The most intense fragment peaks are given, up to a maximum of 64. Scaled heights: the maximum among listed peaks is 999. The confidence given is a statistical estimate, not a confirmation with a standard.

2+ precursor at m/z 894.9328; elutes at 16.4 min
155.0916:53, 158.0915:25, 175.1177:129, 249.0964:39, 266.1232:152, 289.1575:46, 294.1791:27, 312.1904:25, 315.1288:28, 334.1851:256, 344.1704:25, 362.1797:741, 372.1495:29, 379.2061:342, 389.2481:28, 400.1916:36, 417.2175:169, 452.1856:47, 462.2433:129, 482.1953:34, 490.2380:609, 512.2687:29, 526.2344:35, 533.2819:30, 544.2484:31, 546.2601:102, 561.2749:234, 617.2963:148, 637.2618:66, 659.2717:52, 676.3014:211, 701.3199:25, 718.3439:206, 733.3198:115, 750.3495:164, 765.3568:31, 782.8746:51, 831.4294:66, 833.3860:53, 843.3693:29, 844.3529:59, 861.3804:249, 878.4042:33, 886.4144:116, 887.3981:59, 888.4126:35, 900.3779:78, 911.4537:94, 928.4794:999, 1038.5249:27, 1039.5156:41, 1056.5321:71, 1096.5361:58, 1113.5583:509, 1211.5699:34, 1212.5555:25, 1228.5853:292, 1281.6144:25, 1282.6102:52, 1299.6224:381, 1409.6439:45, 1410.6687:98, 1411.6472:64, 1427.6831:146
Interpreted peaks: y1-NH3 at 158.0915; y1 at 175.1177; internal-HQ at 266.1232; y2 at 289.1575; internal-PLT-H2O at 294.1791; internal-PLT at 312.1904; internal-QAD at 315.1288; a3 at 334.1851; b3-H2O at 344.1704; b3 at 362.1797; internal-EQN at 372.1495; internal-IHQ at 379.2061; y3-NH3 at 400.1916; y3 at 417.2175; internal-HQAD at 452.1856; a4 at 462.2433; b4 at 490.2380; internal-PLTAE at 512.2687; a5 at 533.2819; b5-NH3 at 544.2484; y4 at 546.2601; b5 at 561.2749; y5 at 617.2963; b6-NH3 at 659.2717; b6 at 676.3014; y6-NH3 at 701.3199; y6 at 718.3439; b7 at 733.3198; y14++ at 782.8746; y7 at 831.4294; a8 at 833.3860; b8-H2O at 843.3693; b8-NH3 at 844.3529; b8 at 861.3804; parent-NH3++ at 886.4144; y8-NH3 at 911.4537; y8 at 928.4794; y9-H2O at 1038.5249; y9-NH3 at 1039.5156; y9 at 1056.5321; y10-NH3 at 1096.5361; y10 at 1113.5583; y11 at 1228.5853; y12-H2O at 1281.6144; y12 at 1299.6224; y13 at 1427.6831
Likeliest peptide: (-17.03)-QIHQADGQPLTAEQNR (prob. 0.99)
Mods: cyclisation to pyroglutamate on the N-terminus | Formula: C74H117N25O27 | Mass error: -2.2 ppm | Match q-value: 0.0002 | Residues whose order the peaks leave open: Q1-I2

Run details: Enzymatic digestion was performed using trypsin. Fragmented by HCD.